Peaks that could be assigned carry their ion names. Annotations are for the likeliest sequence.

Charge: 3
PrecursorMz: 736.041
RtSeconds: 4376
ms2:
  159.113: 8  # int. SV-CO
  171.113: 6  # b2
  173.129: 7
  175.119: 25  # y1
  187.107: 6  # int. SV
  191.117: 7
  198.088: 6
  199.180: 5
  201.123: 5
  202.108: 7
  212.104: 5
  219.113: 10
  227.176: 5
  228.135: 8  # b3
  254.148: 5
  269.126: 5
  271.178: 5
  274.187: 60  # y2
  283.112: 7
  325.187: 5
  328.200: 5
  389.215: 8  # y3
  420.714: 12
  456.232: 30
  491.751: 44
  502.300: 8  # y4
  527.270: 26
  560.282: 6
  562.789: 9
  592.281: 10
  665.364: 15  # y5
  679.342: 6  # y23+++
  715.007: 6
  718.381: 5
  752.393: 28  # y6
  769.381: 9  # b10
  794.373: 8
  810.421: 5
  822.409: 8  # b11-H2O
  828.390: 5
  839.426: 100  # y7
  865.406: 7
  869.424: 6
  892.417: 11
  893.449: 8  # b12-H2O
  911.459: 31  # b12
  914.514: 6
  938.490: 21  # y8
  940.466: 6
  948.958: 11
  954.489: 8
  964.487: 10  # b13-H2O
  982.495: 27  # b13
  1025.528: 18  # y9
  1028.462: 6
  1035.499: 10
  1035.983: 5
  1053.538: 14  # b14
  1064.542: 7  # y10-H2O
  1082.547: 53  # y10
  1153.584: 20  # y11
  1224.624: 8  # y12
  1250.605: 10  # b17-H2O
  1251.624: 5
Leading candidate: LGGAGPSTGAAAAAAGSVSSYLDVR, very high, 99%
Mods: none
Formula: C93H152N28O34
Theoretical neutral mass: 2205.1026 Da
Intensity explained: 61%
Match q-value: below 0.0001
Source protein: Uncharacterized protein (Esi_0030_0133, D8LKK3)
Residues: 474-498

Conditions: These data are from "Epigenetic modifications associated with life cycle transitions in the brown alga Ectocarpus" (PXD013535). This sample is of Ectocarpus siliculosus origin. Experimental condition: strain: Ec32; material: histones from isolated nuclei; extract: acid-extracted histones, SDS-PAGE gel band, protease digest. Enzymatic digestion was performed using trypsin. Note that the data were acquired on Q Exactive HF-X with HCD fragmentation.